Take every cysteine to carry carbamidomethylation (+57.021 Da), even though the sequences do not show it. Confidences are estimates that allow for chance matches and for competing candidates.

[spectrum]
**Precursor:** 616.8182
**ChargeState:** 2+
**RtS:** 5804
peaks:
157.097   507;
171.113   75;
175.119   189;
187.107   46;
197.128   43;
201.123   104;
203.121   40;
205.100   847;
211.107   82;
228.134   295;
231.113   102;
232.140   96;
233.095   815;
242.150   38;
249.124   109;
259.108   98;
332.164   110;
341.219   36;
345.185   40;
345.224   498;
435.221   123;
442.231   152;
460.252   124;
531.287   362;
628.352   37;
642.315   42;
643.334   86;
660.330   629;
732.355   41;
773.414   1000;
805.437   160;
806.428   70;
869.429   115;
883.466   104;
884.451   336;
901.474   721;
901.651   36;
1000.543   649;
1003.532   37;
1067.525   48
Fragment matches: 175.12 y1 +R; 232.14 y2 +G; 345.22 y3 +L; 460.25 y4 +D; 531.29 y5 +A; 660.33 y6 +E; 773.41 y7 +L; 901.47 y8 +Q; 1000.54 y9 +V; 233.10 b2 +TM; 332.16 b3 +V; 642.32 y6-H2O; 883.47 y8-H2O; 884.45 y8-NH3; 442.23 y8-H2O++; 205.10 a2; 171.11 int(LG); 228.13 int(VQ); 242.15 int(QL); 341.22 int(VQL)
What it could be:
* TMVQLEADLGR 99%
Elemental formula: C51H89N15O18S
Theoretical neutral mass: 1231.6231 Da
Precursor error: -1.0 ppm
Residues the ladder does not order: T1-M2

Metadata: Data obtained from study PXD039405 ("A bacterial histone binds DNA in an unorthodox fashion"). Conditions of this sample: organism: Bdellovibrio bacteriovorus; material: cells; extract: whole cell extract; method: Q Exactive, HCD, 120 min gradient. enzyme=trypsin. Precursor fragmentation: HCD.